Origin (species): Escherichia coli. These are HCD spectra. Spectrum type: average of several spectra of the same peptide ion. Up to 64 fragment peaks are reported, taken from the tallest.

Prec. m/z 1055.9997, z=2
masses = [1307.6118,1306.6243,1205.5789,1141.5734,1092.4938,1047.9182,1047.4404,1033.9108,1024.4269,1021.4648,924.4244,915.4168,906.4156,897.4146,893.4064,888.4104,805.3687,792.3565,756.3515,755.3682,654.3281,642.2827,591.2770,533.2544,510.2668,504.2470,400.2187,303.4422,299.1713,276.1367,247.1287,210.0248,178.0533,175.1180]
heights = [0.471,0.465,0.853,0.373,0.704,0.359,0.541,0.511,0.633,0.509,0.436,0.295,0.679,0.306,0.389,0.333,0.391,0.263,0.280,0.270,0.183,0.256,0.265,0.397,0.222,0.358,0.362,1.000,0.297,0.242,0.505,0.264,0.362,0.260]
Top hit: M[Oxidation]KDLSSNTQALTGTNTGGAID
Chance of being right: 99%
Modified residues: oxidation on M1; Chemical formula: C84H143N25O36S; Explained intensity: 59%; Backbone bonds with an ion: 12 of 20; Protein: Ferrienterobactin receptor (fepA, P05825); Residues: 396-416; Organism: Escherichia coli; Order not fixed by the main ion series: M1-K2, D3-L4, S6-N7, G13-N15, T16-G18, I20-D21
Peaks accounted for:
y2: 247.1287
b2: 276.1367
internal GGAI: 299.1713
b4: 504.2470
y6: 533.2544
b5: 591.2770
b7: 792.3565
y9: 805.3687
y10-H2O: 888.4104
b8: 893.4064
b18²⁺: 897.4146
y10: 906.4156
b19-NH3²⁺: 924.4244
b9: 1021.4648
b10: 1092.4938
b11-CH4SO: 1141.5734
b11: 1205.5789
b12: 1306.6243
b12+i: 1307.6118